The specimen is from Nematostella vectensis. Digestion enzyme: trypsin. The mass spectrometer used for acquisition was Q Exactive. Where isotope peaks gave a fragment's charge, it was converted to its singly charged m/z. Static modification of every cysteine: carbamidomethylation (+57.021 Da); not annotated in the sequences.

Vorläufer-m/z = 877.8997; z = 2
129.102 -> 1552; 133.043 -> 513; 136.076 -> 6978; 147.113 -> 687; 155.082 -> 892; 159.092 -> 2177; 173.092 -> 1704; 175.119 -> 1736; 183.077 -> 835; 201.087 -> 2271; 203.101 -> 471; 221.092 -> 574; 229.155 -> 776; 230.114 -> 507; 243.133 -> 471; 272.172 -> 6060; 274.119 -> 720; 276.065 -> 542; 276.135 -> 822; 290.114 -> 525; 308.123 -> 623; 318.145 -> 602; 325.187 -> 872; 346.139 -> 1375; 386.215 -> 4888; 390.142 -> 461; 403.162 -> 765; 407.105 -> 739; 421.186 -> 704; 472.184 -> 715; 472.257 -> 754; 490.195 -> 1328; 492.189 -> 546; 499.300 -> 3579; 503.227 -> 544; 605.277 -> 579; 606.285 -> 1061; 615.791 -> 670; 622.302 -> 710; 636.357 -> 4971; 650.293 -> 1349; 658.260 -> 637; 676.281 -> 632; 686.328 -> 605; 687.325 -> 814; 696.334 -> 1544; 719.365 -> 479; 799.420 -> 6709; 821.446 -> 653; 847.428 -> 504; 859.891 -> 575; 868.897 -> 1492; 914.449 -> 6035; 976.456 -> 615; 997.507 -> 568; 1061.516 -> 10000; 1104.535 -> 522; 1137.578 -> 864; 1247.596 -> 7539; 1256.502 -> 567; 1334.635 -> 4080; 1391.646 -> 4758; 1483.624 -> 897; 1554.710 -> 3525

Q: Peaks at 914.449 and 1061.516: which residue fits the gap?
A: The difference is 147.067, which corresponds to phenylalanine (F), residue mass 147.068.

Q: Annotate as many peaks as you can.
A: 136.08 imm. Y, 159.09 imm. W, 173.09 a2, 175.12 y1, 183.08 b2-H2O, 201.09 b2, 221.09 int. YG, 272.17 y2, 274.12 int. SW, 290.11 int. YGS-H2O, 308.12 int. YGS, 325.19 int. LNP, 346.14 b3-H2O, 386.22 y3, 403.16 b4-H2O, 421.19 int. SWF, 490.20 b5-H2O, 499.30 y4, 615.79 y9-NH3(2+), 636.36 y5, 687.33 y11-H2O(2+), 696.33 y11(2+), 799.42 y6, 868.90 p-H2O(2+), 914.45 y7, 1061.52 y8, 1247.60 y9, 1256.50 b10, 1334.64 y10, 1391.65 y11, 1483.62 b12, 1554.71 y12

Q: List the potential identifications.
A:
  EAYGSWFDYHLNPR, 0.99

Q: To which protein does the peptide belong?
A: Phospholipase B-like (NEMVEDRAFT_v1g167825, A7S8R6), residues 373 to 386.

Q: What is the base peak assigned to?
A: Assignment for m/z 1061.516: y8, i.e. the last 8 residues (FDYHLNPR), charge 1+.

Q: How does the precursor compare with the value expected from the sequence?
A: 0.0 ppm, based on a calculated m/z of 877.8997.

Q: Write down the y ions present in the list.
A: y1, y2, y3, y4, y5, y6, y7, y8, y9, y10, y11 and y12.